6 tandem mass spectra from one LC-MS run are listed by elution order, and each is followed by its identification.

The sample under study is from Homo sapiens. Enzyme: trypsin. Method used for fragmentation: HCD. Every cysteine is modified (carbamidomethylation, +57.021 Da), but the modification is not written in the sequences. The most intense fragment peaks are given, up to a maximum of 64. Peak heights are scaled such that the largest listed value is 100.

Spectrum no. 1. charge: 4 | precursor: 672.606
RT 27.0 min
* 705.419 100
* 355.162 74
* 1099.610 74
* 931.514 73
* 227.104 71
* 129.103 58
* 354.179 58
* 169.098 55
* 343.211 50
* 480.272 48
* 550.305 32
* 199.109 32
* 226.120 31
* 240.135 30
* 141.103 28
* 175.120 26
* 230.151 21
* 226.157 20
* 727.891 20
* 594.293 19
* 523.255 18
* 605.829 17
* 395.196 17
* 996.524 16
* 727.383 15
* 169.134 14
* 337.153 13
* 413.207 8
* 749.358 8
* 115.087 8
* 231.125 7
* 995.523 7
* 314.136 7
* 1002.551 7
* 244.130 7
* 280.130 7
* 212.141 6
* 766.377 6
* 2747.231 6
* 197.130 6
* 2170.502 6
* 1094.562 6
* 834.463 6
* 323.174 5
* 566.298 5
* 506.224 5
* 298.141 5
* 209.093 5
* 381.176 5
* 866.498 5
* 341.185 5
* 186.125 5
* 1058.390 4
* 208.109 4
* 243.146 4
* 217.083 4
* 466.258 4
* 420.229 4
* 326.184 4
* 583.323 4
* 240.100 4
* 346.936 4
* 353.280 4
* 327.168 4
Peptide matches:
- TKPQQPVSEPAAPEQPAPEPKHPAR | 98%
Annotation:
* 705.419 100 [y6]
* 355.162 74 [internal PEQ]
* 1099.610 74 [y10]
* 931.514 73 [y8]
* 227.104 71 [internal EP]
* 129.103 58 [?]
* 354.179 58 [internal PQQ]
* 169.098 55 [internal PA]
* 343.211 50 [y3]
* 480.272 48 [y4]
* 550.305 32 [y10(2+)]
* 199.109 32 [internal EP-CO]
* 226.120 31 [internal PQ]
* 240.135 30 [internal PAA]
* 141.103 28 [internal PA-CO]
* 175.120 26 [y1]
* 230.151 21 [b2]
* 226.157 20 [internal KP]
* 727.891 20 [y13(2+) isotope]
* 594.293 19 [internal PAAPEQ]
* 523.255 18 [internal PEQPA]
* 605.829 17 [y11-NH3(2+)]
* 395.196 17 [internal PAPE]
* 996.524 16 [?]
* 727.383 15 [y13(2+)]
* 169.134 14 [internal PV-CO]
* 337.153 13 [internal PEQ-H2O]
* 413.207 8 [internal PVSE]
* 749.358 8 [?]
* 115.087 8 [?]
* 231.125 7 [?]
* 995.523 7 [b9]
* 314.136 7 [internal SEP]
* 1002.551 7 [y9]
* 244.130 7 [?]
* 280.130 7 [internal EPA-H2O]
* 212.141 6 [b2-H2O]
* 766.377 6 [?]
* 2747.231 6 [?]
* 197.130 6 [internal PV]
* 2170.502 6 [?]
* 1094.562 6 [?]
* 834.463 6 [y7]
* 323.174 5 [?]
* 566.298 5 [b5-NH3]
* 506.224 5 [?]
* 298.141 5 [internal EPA]
* 209.093 5 [internal EP-H2O]
* 381.176 5 [?]
* 866.498 5 [?]
* 341.185 5 [?]
* 186.125 5 [?]
* 1058.390 4 [?]
* 208.109 4 [?]
* 243.146 4 [?]
* 217.083 4 [internal SE]
* 466.258 4 [y8(2+)]
* 420.229 4 [?]
* 326.184 4 [y3-NH3]
* 583.323 4 [b5]
* 240.100 4 [?]
* 346.936 4 [?]
* 353.280 4 [?]
* 327.168 4 [?]

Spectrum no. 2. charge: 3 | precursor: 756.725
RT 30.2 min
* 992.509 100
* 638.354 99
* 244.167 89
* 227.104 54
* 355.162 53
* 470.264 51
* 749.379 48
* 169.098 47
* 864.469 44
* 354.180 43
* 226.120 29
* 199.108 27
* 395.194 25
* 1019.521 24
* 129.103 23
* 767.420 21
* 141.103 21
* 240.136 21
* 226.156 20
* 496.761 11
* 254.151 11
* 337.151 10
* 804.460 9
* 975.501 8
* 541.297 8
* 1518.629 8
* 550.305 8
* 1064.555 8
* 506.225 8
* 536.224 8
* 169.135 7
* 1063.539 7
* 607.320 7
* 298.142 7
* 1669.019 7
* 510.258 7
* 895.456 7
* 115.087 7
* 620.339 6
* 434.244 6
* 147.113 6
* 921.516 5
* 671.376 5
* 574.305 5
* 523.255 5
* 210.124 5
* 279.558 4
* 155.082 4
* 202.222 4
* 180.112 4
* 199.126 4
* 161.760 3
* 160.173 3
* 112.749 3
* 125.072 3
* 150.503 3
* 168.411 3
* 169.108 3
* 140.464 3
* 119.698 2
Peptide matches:
- (ac)-TKPQQPVSEPAAPEQPAPEPK | 90%
Annotation:
* 992.509 100 [y9]
* 638.354 99 [y6]
* 244.167 89 [y2]
* 227.104 54 [internal EP]
* 355.162 53 [internal PEQ]
* 470.264 51 [y4]
* 749.379 48 [?]
* 169.098 47 [internal PA]
* 864.469 44 [?]
* 354.180 43 [internal PQQ]
* 226.120 29 [internal PQ]
* 199.108 27 [internal EP-CO]
* 395.194 25 [internal PAPE]
* 1019.521 24 [b9-H2O]
* 129.103 23 [y1-H2O]
* 767.420 21 [?]
* 141.103 21 [internal PA-CO]
* 240.136 21 [b4-H2O(2+)]
* 226.156 20 [y2-H2O]
* 496.761 11 [y9(2+)]
* 254.151 11 [b2-H2O]
* 337.151 10 [internal PEQ-H2O]
* 804.460 9 [?]
* 975.501 8 [?]
* 541.297 8 [y5]
* 1518.629 8 [?]
* 550.305 8 [internal PQQPV]
* 1064.555 8 [?]
* 506.225 8 [?]
* 536.224 8 [?]
* 169.135 7 [?]
* 1063.539 7 [y10]
* 607.320 7 [b5-H2O]
* 298.142 7 [internal EPA]
* 1669.019 7 [?]
* 510.258 7 [internal PVSEP]
* 895.456 7 [y8]
* 115.087 7 [?]
* 620.339 6 [y6-H2O]
* 434.244 6 [?]
* 147.113 6 [y1]
* 921.516 5 [?]
* 671.376 5 [?]
* 574.305 5 [?]
* 523.255 5 [internal PEQPA]
* 210.124 5 [?]
* 279.558 4 [?]
* 155.082 4 [?]
* 202.222 4 [?]
* 180.112 4 [?]
* 199.126 4 [?]
* 161.760 3 [?]
* 160.173 3 [?]
* 112.749 3 [?]
* 125.072 3 [?]
* 150.503 3 [?]
* 168.411 3 [?]
* 169.108 3 [?]
* 140.464 3 [?]
* 119.698 2 [?]

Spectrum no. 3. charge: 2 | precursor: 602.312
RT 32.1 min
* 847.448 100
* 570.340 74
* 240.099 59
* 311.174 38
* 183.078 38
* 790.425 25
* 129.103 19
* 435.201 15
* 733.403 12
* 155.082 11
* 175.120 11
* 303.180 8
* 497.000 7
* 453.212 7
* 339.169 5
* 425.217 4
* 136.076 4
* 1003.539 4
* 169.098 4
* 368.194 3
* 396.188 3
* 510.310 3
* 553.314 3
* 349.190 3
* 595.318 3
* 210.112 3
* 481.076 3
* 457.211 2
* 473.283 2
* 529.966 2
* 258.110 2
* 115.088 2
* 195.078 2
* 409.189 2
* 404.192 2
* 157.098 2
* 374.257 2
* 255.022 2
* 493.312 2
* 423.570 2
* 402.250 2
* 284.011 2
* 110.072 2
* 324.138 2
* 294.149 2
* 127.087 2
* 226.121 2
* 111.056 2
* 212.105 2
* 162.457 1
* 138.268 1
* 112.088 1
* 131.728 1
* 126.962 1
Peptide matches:
- (ac)-TGGVGGYPAVGAR | 99%
Annotation:
* 847.448 100 [y9]
* 570.340 74 [y6]
* 240.099 59 [b3-H2O]
* 311.174 38 [?]
* 183.078 38 [b2-H2O]
* 790.425 25 [y8]
* 129.103 19 [internal GV-CO]
* 435.201 15 [?]
* 733.403 12 [y7]
* 155.082 11 [?]
* 175.120 11 [y1]
* 303.180 8 [y3]
* 497.000 7 [?]
* 453.212 7 [b6-H2O]
* 339.169 5 [b4-H2O]
* 425.217 4 [?]
* 136.076 4 [immonium Y]
* 1003.539 4 [y11]
* 169.098 4 [internal PA]
* 368.194 3 [?]
* 396.188 3 [b5-H2O]
* 510.310 3 [?]
* 553.314 3 [y6-NH3]
* 349.190 3 [?]
* 595.318 3 [?]
* 210.112 3 [?]
* 481.076 3 [?]
* 457.211 2 [?]
* 473.283 2 [y5]
* 529.966 2 [?]
* 258.110 2 [b3]
* 115.088 2 [?]
* 195.078 2 [?]
* 409.189 2 [?]
* 404.192 2 [?]
* 157.098 2 [internal GV]
* 374.257 2 [?]
* 255.022 2 [?]
* 493.312 2 [?]
* 423.570 2 [?]
* 402.250 2 [y4]
* 284.011 2 [?]
* 110.072 2 [?]
* 324.138 2 [?]
* 294.149 2 [?]
* 127.087 2 [?]
* 226.121 2 [?]
* 111.056 2 [?]
* 212.105 2 [?]
* 162.457 1 [?]
* 138.268 1 [?]
* 112.088 1 [immonium R-NH3]
* 131.728 1 [?]
* 126.962 1 [?]

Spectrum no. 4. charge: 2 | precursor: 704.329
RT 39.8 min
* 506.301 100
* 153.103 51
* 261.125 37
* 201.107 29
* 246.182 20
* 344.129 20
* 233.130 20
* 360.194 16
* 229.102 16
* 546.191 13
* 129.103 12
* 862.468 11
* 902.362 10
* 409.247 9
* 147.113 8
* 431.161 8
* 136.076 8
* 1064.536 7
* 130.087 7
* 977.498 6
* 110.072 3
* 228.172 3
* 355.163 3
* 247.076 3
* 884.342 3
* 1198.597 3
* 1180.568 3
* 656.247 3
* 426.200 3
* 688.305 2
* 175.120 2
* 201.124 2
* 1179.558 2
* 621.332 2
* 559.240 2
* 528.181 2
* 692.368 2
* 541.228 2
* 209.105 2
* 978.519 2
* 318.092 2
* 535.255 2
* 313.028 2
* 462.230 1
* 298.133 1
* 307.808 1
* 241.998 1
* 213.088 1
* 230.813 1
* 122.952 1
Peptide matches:
- PMDSN(deam)GLADPYVK | 99%
Annotation:
* 506.301 100 [y4]
* 153.103 51 [?]
* 261.125 37 [internal PY]
* 201.107 29 [a2]
* 246.182 20 [y2]
* 344.129 20 [b3]
* 233.130 20 [internal PY-CO]
* 360.194 16 [internal PYV]
* 229.102 16 [b2]
* 546.191 13 [b5]
* 129.103 12 [y1-H2O]
* 862.468 11 [y8]
* 902.362 10 [b9]
* 409.247 9 [y3]
* 147.113 8 [y1]
* 431.161 8 [b4]
* 136.076 8 [immonium Y]
* 1064.536 7 [y10]
* 130.087 7 [y1-NH3]
* 977.498 6 [y9]
* 110.072 3 [?]
* 228.172 3 [y2-H2O]
* 355.163 3 [?]
* 247.076 3 [internal MD]
* 884.342 3 [b9-H2O]
* 1198.597 3 [?]
* 1180.568 3 [y11 isotope]
* 656.247 3 [?]
* 426.200 3 [?]
* 688.305 2 [?]
* 175.120 2 [?]
* 201.124 2 [?]
* 1179.558 2 [y11]
* 621.332 2 [y5]
* 559.240 2 [?]
* 528.181 2 [b5-H2O]
* 692.368 2 [y6]
* 541.228 2 [?]
* 209.105 2 [?]
* 978.519 2 [?]
* 318.092 2 [?]
* 535.255 2 [?]
* 313.028 2 [?]
* 462.230 1 [?]
* 298.133 1 [?]
* 307.808 1 [?]
* 241.998 1 [?]
* 213.088 1 [internal DP]
* 230.813 1 [?]
* 122.952 1 [?]

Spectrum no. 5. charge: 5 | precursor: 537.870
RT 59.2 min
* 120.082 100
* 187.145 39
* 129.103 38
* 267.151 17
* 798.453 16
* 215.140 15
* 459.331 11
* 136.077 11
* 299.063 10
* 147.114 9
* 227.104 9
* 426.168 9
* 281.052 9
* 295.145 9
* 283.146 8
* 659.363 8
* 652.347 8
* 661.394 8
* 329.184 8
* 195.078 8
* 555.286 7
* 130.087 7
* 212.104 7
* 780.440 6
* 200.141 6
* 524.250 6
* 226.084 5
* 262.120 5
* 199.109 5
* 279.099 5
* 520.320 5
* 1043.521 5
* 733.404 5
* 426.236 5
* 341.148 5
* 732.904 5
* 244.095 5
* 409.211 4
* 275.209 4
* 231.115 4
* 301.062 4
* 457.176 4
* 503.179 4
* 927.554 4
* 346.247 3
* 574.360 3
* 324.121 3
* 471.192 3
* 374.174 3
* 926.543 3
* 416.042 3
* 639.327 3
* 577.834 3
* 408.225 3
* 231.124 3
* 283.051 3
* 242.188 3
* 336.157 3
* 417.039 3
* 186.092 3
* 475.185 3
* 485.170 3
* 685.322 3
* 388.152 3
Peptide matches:
- TLNPEFNEEFFYDIKHSDLAKK | 99%
Annotation:
* 120.082 100 [immonium F]
* 187.145 39 [a2]
* 129.103 38 [y1-H2O]
* 267.151 17 [internal FF-CO]
* 798.453 16 [y7]
* 215.140 15 [b2]
* 459.331 11 [y4]
* 136.077 11 [immonium Y]
* 299.063 10 [?]
* 147.114 9 [y1]
* 227.104 9 [internal PE]
* 426.168 9 [internal FYD]
* 281.052 9 [?]
* 295.145 9 [internal FF]
* 283.146 8 [?]
* 659.363 8 [y11(2+)]
* 652.347 8 [?]
* 661.394 8 [y6]
* 329.184 8 [b3]
* 195.078 8 [?]
* 555.286 7 [b5]
* 130.087 7 [y1-NH3]
* 212.104 7 [internal NP]
* 780.440 6 [y7-H2O]
* 200.141 6 [internal AK]
* 524.250 6 [?]
* 226.084 5 [internal NE-H2O]
* 262.120 5 [internal FN]
* 199.109 5 [internal PE-CO]
* 279.099 5 [internal YD]
* 520.320 5 [y9(2+)]
* 1043.521 5 [?]
* 733.404 5 [y12(2+) isotope]
* 426.236 5 [b4]
* 341.148 5 [internal NPE]
* 732.904 5 [y12(2+)]
* 244.095 5 [internal NE]
* 409.211 4 [b4-NH3]
* 275.209 4 [y2]
* 231.115 4 [?]
* 301.062 4 [?]
* 457.176 4 [?]
* 503.179 4 [?]
* 927.554 4 [y8 isotope]
* 346.247 3 [y3]
* 574.360 3 [y5]
* 324.121 3 [?]
* 471.192 3 [?]
* 374.174 3 [internal PEF]
* 926.543 3 [y8]
* 416.042 3 [?]
* 639.327 3 [?]
* 577.834 3 [y10(2+)]
* 408.225 3 [b4-H2O]
* 231.124 3 [?]
* 283.051 3 [?]
* 242.188 3 [internal IK]
* 336.157 3 [?]
* 417.039 3 [?]
* 186.092 3 [?]
* 475.185 3 [?]
* 485.170 3 [?]
* 685.322 3 [b6-NH3]
* 388.152 3 [?]

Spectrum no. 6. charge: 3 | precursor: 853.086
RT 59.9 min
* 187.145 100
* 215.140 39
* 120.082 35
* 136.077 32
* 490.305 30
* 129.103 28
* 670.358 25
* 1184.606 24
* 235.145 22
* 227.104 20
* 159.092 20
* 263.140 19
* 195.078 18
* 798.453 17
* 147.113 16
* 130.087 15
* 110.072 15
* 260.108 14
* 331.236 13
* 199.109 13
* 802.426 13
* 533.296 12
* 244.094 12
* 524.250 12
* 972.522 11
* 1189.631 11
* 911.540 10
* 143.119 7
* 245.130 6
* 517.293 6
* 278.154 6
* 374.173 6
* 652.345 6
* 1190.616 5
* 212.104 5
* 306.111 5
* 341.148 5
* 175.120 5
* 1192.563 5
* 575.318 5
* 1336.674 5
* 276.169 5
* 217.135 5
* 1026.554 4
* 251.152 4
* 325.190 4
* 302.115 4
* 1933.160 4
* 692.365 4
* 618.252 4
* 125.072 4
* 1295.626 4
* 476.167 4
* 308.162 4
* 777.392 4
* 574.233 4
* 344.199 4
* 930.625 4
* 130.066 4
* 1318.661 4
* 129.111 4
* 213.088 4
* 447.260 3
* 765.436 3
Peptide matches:
- TLNPEFNEEFFYDIKHSDLAK | 99%
Annotation:
* 187.145 100 [a2]
* 215.140 39 [b2]
* 120.082 35 [immonium F]
* 136.077 32 [immonium Y]
* 490.305 30 [?]
* 129.103 28 [y1-H2O]
* 670.358 25 [y6]
* 1184.606 24 [?]
* 235.145 22 [?]
* 227.104 20 [internal PE]
* 159.092 20 [?]
* 263.140 19 [?]
* 195.078 18 [?]
* 798.453 17 [y7]
* 147.113 16 [y1]
* 130.087 15 [y1-NH3]
* 110.072 15 [immonium H]
* 260.108 14 [?]
* 331.236 13 [y3]
* 199.109 13 [internal PE-CO]
* 802.426 13 [?]
* 533.296 12 [y5]
* 244.094 12 [internal NE]
* 524.250 12 [?]
* 972.522 11 [?]
* 1189.631 11 [y10]
* 911.540 10 [y8]
* 143.119 7 [?]
* 245.130 6 [?]
* 517.293 6 [?]
* 278.154 6 [?]
* 374.173 6 [internal PEF]
* 652.345 6 [y6-H2O]
* 1190.616 5 [?]
* 212.104 5 [internal NP]
* 306.111 5 [?]
* 341.148 5 [internal NPE]
* 175.120 5 [?]
* 1192.563 5 [?]
* 575.318 5 [?]
* 1336.674 5 [?]
* 276.169 5 [?]
* 217.135 5 [?]
* 1026.554 4 [y9]
* 251.152 4 [?]
* 325.190 4 [internal LNP]
* 302.115 4 [?]
* 1933.160 4 [?]
* 692.365 4 [?]
* 618.252 4 [?]
* 125.072 4 [?]
* 1295.626 4 [?]
* 476.167 4 [?]
* 308.162 4 [?]
* 777.392 4 [?]
* 574.233 4 [?]
* 344.199 4 [?]
* 930.625 4 [?]
* 130.066 4 [?]
* 1318.661 4 [?]
* 129.111 4 [?]
* 213.088 4 [?]
* 447.260 3 [y8-H2O(2+)]
* 765.436 3 [?]